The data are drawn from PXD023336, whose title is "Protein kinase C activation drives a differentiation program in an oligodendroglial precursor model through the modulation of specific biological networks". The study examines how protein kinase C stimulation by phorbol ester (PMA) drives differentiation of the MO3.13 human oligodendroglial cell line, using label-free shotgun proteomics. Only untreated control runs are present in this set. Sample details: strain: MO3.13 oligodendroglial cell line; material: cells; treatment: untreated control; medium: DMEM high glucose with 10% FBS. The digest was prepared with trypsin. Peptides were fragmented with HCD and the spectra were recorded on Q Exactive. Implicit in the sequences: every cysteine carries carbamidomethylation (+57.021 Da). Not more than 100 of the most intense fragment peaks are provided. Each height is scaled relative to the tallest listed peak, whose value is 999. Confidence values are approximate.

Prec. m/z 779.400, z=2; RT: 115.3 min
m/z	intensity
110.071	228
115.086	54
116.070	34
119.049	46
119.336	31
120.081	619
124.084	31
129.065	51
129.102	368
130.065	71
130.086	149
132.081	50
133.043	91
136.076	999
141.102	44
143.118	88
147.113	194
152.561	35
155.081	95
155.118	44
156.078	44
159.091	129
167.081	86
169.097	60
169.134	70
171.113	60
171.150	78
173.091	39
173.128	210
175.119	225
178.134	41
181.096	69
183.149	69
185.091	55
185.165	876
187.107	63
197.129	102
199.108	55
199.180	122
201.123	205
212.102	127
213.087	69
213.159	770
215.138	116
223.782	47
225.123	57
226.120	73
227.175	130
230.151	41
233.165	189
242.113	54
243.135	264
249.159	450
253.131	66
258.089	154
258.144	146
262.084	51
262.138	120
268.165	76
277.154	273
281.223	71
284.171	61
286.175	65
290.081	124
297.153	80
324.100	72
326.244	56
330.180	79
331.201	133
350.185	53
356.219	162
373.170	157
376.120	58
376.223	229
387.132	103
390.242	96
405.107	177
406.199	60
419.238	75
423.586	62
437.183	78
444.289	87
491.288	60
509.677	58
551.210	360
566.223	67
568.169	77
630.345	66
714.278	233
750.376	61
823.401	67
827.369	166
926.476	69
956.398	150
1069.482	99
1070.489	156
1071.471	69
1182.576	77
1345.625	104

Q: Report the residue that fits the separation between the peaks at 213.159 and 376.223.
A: The difference is 163.064, which corresponds to tyrosine (Y), residue mass 163.063.

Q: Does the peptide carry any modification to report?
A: None to report.

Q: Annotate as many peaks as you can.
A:
| m/z | ion |
|---|---|
| 147.113 | y1+ +K |
| 262.138 | y2+ +D |
| 551.210 | y4+ +CE |
| 714.278 | y5+ +Y |
| 827.369 | y6+ +L |
| 956.398 | y7+ +E |
| 1069.482 | y8+ +L |
| 1182.576 | y9+ +L |
| 1345.625 | y10+ +Y |
| 213.159 | b2+ +VL |
| 376.223 | b3+ +Y |
| 129.102 | y1-H2O+ |
| 130.086 | y1-NH3+ |
| 373.170 | y3-H2O+ |
| 185.165 | a2+ |
| 356.219 | int LLE |
| 405.107 | int CED |
| 406.199 | int ELY |
| 437.183 | int LYC |
| 566.223 | int ELYC |
| 568.169 | int YCED |
| 133.043 | imm C(cam) |
| 136.076 | imm Y |

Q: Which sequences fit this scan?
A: VLYLLELYCEDK
Probability correct: 99%

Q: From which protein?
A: Small subunit processome component 20 homolog (UTP20, O75691), residues 2563 to 2574.